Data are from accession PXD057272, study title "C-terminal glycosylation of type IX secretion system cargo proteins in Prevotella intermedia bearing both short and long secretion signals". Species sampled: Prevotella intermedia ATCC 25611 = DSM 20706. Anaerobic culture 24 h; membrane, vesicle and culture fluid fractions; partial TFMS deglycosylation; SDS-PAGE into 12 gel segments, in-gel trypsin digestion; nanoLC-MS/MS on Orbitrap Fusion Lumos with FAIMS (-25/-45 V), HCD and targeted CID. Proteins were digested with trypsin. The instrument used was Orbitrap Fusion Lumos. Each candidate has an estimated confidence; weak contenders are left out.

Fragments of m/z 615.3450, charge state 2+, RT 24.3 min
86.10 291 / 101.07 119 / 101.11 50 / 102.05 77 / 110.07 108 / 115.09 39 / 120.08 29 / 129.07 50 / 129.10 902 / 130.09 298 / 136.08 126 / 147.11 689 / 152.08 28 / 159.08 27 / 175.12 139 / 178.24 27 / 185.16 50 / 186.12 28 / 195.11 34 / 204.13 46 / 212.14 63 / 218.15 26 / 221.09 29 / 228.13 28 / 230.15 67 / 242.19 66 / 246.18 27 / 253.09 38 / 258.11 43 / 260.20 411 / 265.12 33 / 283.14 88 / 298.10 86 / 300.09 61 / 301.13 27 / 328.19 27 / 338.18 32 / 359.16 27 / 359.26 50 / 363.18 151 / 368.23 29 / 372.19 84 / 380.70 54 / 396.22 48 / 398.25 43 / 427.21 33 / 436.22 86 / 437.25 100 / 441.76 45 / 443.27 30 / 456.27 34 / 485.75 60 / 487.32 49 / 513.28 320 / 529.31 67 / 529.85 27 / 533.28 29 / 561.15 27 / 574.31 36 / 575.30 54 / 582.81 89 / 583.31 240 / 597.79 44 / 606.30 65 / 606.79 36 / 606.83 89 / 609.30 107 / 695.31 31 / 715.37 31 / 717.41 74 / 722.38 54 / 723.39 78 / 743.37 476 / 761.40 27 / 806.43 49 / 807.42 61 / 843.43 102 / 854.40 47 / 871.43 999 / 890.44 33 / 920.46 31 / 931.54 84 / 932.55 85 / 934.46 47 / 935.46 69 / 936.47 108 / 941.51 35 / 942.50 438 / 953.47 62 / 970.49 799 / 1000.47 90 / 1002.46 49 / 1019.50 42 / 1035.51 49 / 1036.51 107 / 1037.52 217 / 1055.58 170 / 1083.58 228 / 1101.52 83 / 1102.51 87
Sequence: RLQDTEQVIK, near certain, 99%
Modifications: none | Chemical formula: C52H92N16O18 | Theoretical neutral mass: 1228.6776 Da | Error: -1.7 ppm | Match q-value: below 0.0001 | Observed mass: 1228.675 Da
Annotation: 86.10 [immonium L/I], 101.07 [immonium Q], 101.11 [immonium K], 102.05 [immonium E], 129.10 [y1-H2O], 130.09 [y1-NH3], 147.11 [y1], 228.13 [QV internal], 242.19 [y2-H2O], 258.11 [EQ internal], 260.20 [y2], 359.16 [TEQ internal], 359.26 [y3], 363.18 [b6-H2O++], 372.19 [b6++], 398.25 [b3], 427.21 [b7-H2O++], 436.22 [b7++], 485.75 [b8++], 487.32 [y4], 513.28 [b4], 533.28 [b9-H2O++], 606.83 [precursor-NH3++], 717.41 [y6], 743.37 [b6], 843.43 [a7], 854.40 [b7-NH3], 871.43 [b7], 942.50 [a8], 953.47 [b8-NH3], 970.49 [b8], 1055.58 [a9], 1083.58 [b9]